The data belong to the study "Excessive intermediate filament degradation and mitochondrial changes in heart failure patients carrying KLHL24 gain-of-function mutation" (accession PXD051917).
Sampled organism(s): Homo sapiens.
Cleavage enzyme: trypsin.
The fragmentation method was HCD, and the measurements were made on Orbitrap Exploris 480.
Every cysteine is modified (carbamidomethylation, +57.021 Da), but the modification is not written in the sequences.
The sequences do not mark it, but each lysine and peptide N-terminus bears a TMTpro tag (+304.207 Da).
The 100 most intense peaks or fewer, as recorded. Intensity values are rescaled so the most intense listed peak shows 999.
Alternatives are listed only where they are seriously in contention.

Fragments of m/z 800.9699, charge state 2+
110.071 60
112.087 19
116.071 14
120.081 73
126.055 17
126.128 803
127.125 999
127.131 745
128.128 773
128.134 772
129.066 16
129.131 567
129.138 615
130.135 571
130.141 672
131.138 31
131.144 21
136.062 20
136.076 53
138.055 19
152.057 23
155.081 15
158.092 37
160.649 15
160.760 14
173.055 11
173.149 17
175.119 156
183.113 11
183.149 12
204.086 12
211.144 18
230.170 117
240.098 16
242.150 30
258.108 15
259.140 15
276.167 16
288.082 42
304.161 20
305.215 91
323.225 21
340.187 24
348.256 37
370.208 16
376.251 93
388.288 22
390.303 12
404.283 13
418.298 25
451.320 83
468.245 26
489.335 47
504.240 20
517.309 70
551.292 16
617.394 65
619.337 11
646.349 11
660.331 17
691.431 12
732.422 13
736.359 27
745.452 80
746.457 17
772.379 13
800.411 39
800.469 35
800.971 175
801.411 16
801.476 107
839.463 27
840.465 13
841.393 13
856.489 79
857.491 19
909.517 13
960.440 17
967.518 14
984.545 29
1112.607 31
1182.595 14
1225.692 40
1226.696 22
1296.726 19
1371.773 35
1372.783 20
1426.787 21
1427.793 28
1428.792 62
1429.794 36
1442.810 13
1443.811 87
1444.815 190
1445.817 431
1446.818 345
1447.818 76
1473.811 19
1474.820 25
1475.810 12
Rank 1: ALQQPLEQLTR
Match confidence: 99%
Other candidates: none
Elemental formula: C64[13C]7H122N18[15N]2O21
Theoretical neutral mass: 1599.9269 Da
Mass error: -1.0 ppm
Bonds covered: 8 of 10
Protein: Rho guanine nucleotide exchange factor 40 (ARHGEF40, Q8TER5)
Peak labels: immonium R-NH3 (112.087); reporter ion (126.128); reporter ion (127.125); reporter ion (127.131); reporter ion (128.128); reporter ion (128.134); reporter ion (129.131); reporter ion (129.138); reporter ion (130.135); reporter ion (130.141); reporter ion (131.138); reporter ion (131.144); y1-NH3 (158.092); y1 (175.119); y2-NH3 (259.140); y2 (276.167); whole tag (305.215); int. PLE (340.187); a1 (348.256); int. LQQ (370.208); b1 (376.251); int. QPLE (468.245); b2 (489.335); y4 (517.309); b3 (617.394); y5 (646.349); b4 (745.452); b4 iso1 (746.457); precursor^2+ (800.971); precursor^2+ iso1 (801.476); y7-NH3 (839.463); y7-NH3 iso1 (840.465); y7 (856.489); y7 iso1 (857.491); y8-NH3 (967.518); y8 (984.545); y9 (1112.607); y10 (1225.692); y10 iso1 (1226.696)